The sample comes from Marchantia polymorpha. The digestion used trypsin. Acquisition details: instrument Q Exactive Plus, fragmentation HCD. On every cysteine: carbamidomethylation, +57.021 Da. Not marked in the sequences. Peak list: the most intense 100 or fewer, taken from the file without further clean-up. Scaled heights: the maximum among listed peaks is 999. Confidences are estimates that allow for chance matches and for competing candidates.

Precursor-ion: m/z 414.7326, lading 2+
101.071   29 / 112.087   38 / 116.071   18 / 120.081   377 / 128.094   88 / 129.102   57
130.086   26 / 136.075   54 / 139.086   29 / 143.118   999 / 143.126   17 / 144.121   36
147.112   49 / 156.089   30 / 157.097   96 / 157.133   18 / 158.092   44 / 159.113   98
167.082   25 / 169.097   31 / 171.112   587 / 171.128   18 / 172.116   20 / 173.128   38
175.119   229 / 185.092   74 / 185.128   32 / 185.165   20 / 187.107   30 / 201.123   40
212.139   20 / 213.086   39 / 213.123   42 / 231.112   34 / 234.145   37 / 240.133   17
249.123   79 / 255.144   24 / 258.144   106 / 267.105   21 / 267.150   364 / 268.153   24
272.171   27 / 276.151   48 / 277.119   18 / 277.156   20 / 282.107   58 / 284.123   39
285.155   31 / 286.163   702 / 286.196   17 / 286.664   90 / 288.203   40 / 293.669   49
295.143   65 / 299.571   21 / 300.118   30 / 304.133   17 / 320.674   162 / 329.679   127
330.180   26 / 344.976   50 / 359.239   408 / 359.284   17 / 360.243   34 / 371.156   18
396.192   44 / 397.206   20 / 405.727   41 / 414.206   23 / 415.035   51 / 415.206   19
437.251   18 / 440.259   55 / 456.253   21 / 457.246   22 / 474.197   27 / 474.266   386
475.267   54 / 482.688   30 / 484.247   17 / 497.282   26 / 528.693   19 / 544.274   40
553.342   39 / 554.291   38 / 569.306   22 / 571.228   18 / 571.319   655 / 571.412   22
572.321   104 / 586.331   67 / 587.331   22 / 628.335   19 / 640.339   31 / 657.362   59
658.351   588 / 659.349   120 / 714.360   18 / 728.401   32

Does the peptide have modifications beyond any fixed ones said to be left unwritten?
Negative.

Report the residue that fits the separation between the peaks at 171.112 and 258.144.
Peak-to-peak difference 87.032; matches serine (S), residue mass 87.032.

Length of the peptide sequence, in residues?
Length: 8 residues.

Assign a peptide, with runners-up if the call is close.
GLSPDALR
Confidence: 99%
Not ruled out: none close

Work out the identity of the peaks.
imm R-NH3 112.087
a2 143.118
a2 isotope 144.121
int SP-CO 157.097
int AL-CO 157.133
y1-NH3 158.092
int SP-H2O 167.082
b2 171.112
b2 isotope 172.116
int LS-CO 173.128
y1 175.119
int SP 185.092
int AL 185.128
int LS 201.123
int PD 213.086
b3-H2O 240.133
b3 258.144
int SPD-H2O 282.107
int PDA 284.123
y5(2+) 286.163
y5(2+) isotope 286.664
y2 288.203
int SPD 300.118
y6-H2O(2+) 320.674
y6(2+) 329.679
y6(2+) isotope 330.180
y3 359.239
y3 isotope 360.243
int SPDA 371.156
int PDAL 397.206
parent-H2O(2+) 405.727
y4-H2O 456.253
y4 474.266
y4 isotope 475.267
y5-NH3 554.291
y5 571.319
y5 isotope 572.321
y6-H2O 640.339
y6 658.351
y6 isotope 659.349